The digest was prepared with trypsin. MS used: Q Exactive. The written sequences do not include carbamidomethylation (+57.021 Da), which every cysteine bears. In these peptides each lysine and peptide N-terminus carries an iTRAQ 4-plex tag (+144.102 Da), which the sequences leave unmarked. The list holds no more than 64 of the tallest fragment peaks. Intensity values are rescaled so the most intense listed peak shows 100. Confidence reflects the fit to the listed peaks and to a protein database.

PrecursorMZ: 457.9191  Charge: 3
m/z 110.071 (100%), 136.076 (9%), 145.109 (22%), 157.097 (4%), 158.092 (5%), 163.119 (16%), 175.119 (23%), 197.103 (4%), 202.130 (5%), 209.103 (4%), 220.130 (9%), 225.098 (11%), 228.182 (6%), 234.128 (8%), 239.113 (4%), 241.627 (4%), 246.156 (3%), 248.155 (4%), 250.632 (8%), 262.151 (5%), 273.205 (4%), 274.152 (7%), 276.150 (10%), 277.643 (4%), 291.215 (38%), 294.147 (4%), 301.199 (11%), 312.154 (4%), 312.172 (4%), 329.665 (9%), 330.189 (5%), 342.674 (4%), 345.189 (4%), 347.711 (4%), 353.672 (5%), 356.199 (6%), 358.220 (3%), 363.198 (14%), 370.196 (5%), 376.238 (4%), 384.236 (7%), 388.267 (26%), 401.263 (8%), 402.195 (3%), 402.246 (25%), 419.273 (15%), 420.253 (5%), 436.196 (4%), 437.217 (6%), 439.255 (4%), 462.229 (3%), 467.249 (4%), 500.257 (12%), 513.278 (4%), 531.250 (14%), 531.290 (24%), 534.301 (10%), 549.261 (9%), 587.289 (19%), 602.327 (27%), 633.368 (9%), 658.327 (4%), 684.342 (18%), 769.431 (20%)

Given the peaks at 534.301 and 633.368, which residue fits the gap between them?
Measured gap 99.067 versus residue mass 99.068: a match to valine (V).

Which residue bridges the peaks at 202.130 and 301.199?
The gap comes to 99.069. The residue that fits is valine (V), residue mass 99.068.

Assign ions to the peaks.
110.071 imm. H
145.109 intact tag
202.130 b1
209.103 int AH
273.205 a2
291.215 y1
301.199 b2
370.196 b6^2
384.236 b3-18
401.263 y2-18
402.246 b3
419.273 y2
437.217 int EAHV
513.278 b4-18
531.290 b4
534.301 y3
602.327 b5
633.368 y4

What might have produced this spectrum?
GVTEAHVDQK (confident, 99%)